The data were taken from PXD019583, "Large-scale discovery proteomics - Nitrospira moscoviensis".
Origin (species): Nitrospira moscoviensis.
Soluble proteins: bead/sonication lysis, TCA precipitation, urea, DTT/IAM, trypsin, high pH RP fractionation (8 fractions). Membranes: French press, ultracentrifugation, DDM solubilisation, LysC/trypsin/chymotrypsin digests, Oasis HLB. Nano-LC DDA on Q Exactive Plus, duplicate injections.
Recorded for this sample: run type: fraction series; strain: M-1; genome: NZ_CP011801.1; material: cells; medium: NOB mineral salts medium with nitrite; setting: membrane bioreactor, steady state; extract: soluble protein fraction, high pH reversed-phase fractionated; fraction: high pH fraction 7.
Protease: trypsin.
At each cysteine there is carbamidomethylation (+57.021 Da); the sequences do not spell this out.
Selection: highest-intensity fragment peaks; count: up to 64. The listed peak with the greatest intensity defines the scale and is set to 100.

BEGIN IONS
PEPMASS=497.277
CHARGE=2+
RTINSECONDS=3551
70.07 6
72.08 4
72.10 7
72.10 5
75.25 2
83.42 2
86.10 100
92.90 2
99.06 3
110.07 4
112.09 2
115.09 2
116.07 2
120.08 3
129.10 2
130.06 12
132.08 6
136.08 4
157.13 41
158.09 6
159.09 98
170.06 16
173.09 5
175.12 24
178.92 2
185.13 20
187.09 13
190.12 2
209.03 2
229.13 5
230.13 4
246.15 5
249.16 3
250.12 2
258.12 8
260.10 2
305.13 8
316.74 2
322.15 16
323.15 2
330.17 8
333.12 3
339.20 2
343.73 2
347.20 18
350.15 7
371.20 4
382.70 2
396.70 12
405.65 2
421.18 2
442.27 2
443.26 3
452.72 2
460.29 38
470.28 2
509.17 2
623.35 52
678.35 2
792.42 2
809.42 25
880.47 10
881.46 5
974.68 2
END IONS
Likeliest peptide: LAWYITAR [high]
Formula: C48H72N12O11; Calculated monoisotopic mass: 992.5444 Da; Explained intensity: 78%; Cleavages seen: 7 of 7; Species: Nitrospira moscoviensis; Neutral mass: 992.539 Da; Residues the ladder does not order: none
Ions assigned: 86.10: imm(L/I) | 159.09: imm(W) | 623.35: y5 | 157.13: a2 | 460.29: y4 | 809.42: y6 | 175.12: y1 | 185.13: b2 | 347.20: y3 | 322.15: internal-WY-CO | 396.70: y6-NH3++ | 880.47: y7 | 330.17: y3-NH3 | 258.12: internal-AW | 350.15: internal-WY | 158.09: y1-NH3 | 173.09: internal-TA | 229.13: y2-NH3 | 246.15: y2 | 136.08: imm(Y) | 230.13: internal-AW-CO | 371.20: b3 | 443.26: y4-NH3 | 421.18: internal-AWY | 442.27: y4-H2O | 112.09: imm(R-NH3)